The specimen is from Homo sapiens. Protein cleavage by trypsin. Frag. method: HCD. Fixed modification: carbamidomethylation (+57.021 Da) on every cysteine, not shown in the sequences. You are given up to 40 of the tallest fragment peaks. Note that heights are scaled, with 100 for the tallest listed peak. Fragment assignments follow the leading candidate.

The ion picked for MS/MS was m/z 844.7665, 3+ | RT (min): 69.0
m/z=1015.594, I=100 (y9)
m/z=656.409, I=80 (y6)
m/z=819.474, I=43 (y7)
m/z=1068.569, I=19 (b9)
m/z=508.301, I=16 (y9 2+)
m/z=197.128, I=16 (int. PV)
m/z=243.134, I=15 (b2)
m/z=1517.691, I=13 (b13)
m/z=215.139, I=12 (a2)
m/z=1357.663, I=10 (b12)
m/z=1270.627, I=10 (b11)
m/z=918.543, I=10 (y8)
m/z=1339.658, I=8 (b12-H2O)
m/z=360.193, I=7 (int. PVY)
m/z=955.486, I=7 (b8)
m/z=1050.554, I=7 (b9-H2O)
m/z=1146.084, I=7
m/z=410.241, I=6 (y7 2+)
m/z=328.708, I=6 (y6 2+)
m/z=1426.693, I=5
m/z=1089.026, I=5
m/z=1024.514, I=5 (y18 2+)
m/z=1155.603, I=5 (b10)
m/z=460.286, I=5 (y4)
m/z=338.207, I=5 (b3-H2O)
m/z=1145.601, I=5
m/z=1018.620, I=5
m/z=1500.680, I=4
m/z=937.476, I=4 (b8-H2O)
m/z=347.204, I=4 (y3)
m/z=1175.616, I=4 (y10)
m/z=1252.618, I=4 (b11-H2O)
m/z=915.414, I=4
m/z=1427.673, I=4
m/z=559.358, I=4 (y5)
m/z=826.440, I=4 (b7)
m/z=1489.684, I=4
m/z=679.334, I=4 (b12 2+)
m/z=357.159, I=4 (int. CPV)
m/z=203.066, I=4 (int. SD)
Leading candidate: ELLEANREISDSCPVYPVITAR - high
Calculated monoisotopic mass: 2531.2690 Da; Error: +3.4 ppm; Protein: Zinc finger protein 106 (ZNF106, Q9H2Y7); Residues: 1226-1247; Measured neutral mass: 2531.278 Da